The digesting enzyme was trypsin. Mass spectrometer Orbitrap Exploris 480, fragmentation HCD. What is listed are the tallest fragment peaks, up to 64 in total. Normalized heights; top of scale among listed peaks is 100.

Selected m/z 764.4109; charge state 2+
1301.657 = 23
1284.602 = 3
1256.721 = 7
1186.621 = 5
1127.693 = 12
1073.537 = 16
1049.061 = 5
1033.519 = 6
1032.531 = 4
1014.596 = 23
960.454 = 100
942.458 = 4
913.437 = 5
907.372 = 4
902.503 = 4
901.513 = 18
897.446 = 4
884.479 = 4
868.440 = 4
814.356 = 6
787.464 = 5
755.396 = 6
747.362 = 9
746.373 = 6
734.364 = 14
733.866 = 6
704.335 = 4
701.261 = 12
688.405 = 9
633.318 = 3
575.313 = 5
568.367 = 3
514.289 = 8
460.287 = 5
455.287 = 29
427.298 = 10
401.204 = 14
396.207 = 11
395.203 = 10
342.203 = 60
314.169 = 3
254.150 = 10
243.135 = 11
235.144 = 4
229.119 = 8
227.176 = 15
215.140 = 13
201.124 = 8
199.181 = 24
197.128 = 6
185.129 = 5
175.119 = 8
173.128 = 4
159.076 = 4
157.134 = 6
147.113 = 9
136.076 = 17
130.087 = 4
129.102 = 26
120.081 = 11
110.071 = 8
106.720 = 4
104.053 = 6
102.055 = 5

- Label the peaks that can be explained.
  102.055 Imm-E; 129.102 y1-H2O; 130.087 y1-NH3; 147.113 y1; 199.181 a2; 201.124 int ID-CO; 227.176 b2; 229.119 int ID; 342.203 b3; 455.287 b4; 568.367 b5; 633.318 y5; 701.261 int PETEED; 734.364 y6; 960.454 y8; 1073.537 y9; 1186.621 y10; 1301.657 y11

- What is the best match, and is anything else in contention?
  1. IIDLLPETEEDLK (99%)
Probably co-isolated: ASLEILNVLDNAKK, 2+, precursor 764.44. Ions: 159.076 b2; 401.204 b4; 460.287 y4; 514.289 b5; 575.313 y5; 688.405 y6; 787.464 y7; 901.513 y8; 1014.596 y9; 1256.721 y11